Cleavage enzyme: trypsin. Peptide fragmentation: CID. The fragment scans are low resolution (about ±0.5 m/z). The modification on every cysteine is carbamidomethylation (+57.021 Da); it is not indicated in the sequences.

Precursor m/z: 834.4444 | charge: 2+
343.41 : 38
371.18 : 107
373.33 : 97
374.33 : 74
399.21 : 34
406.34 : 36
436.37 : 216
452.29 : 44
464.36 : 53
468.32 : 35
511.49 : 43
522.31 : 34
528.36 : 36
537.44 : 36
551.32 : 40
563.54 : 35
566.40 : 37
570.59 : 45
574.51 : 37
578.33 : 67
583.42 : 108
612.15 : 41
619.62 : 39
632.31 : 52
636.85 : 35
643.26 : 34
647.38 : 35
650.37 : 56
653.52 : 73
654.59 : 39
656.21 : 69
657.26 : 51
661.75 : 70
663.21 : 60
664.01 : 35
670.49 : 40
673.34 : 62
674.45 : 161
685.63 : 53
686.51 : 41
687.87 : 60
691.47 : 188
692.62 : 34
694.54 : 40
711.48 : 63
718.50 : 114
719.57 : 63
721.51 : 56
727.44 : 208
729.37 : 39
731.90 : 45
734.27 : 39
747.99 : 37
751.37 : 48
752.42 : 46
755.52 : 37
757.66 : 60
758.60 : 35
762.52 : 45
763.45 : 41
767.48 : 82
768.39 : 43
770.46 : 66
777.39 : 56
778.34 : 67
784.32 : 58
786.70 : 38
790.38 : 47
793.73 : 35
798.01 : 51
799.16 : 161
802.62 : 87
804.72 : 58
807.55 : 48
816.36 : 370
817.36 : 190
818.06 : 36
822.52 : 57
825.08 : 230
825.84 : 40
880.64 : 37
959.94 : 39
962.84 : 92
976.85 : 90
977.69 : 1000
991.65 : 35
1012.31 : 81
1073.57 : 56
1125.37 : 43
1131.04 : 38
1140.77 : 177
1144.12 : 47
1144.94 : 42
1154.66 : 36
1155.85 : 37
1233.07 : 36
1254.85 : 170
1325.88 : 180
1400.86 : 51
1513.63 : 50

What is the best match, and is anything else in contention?
- ITQANYPLNEGQAIK[+8.0142] | 99%

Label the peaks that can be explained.
343.41 (b3), 528.36 (b5), 653.52 (y6), 654.59 (y6+i), 674.45 (b6-17), 691.47 (b6), 692.62 (b6+i), 718.50 (y13-18(2+)), 727.44 (y13(2+)), 767.48 (y7), 768.39 (y7+i), 770.46 (b7-18), 880.64 (y8), 977.69 (y9), 1140.77 (y10), 1254.85 (y11), 1325.88 (y12), 1400.86 (b13)

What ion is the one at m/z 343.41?
That peak, m/z 343.41, is b3: the first 3 residues (ITQ), charge 1+.